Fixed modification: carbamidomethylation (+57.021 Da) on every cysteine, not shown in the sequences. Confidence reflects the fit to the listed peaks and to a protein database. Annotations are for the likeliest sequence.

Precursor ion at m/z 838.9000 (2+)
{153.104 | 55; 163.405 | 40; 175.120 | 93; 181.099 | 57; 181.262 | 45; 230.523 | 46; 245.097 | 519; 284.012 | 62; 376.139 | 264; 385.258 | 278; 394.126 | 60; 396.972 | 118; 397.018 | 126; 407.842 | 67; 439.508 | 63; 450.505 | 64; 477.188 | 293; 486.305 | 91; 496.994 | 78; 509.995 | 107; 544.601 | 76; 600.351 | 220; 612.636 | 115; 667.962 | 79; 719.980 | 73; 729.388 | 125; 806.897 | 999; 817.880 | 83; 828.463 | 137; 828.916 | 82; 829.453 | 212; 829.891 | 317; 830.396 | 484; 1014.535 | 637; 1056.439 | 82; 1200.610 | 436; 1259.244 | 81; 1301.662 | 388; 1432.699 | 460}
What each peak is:
- 175.12: y1
- 385.26: y3
- 486.31: y4
- 600.35: y5
- 729.39: y6
- 828.46: y7
- 1014.54: y9
- 1200.61: y10
- 1301.66: y11
- 1432.70: y12
- 245.10: b2
- 376.14: b3
- 477.19: b4
- 181.10: b2-CH4SO
- 806.90: prec-CH4SO 2+
- 829.89: prec-H2O 2+
- 830.40: prec-H2O 2+ M+1
First choice: PM[+15.9949]MTWGEVENTPLR (0.99)
Modified residues: oxidation on M2
Elemental formula: C72H113N19O23S2
Error: +9.3 ppm
Bonds covered: 10 of 13
Observed mass: 1675.785 Da

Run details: The sample comes from Homo sapiens. MS2 fragmentation method: HCD.